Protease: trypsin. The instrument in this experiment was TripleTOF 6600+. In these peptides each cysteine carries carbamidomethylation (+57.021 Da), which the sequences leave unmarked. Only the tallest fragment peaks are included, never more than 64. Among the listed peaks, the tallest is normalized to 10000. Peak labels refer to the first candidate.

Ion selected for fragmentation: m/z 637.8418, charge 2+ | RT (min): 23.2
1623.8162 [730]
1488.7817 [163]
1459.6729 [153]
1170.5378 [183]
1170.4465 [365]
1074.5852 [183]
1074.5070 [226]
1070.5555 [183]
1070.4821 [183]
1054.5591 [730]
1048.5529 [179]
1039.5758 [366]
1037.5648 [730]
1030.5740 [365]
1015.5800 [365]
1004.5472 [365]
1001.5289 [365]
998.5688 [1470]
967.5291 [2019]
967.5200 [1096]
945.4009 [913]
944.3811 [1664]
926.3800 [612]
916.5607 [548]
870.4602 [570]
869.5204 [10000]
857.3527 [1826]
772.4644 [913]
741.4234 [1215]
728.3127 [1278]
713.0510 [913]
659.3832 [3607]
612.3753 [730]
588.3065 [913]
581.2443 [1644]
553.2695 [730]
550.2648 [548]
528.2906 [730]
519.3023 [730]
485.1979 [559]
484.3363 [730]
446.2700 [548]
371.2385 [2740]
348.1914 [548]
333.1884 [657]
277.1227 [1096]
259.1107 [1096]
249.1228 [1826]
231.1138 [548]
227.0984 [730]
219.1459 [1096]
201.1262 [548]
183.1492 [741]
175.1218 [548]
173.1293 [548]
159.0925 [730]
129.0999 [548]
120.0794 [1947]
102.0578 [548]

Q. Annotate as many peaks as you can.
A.
y1 +R	175.1218
y3 +SA	333.1884
y4 +I	446.2700
y7 +GGV	659.3832
y8 +I	772.4644
y9 +P	869.5204
y10 +E	998.5688
b2 +EF	277.1227
b2-H2O	259.1107
b4-H2O	485.1979
a2	249.1228
immonium F	120.0794

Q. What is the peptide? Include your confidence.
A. EFEPIGGVISAR
Estimated probability: 0.99

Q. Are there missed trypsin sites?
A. Count: 0.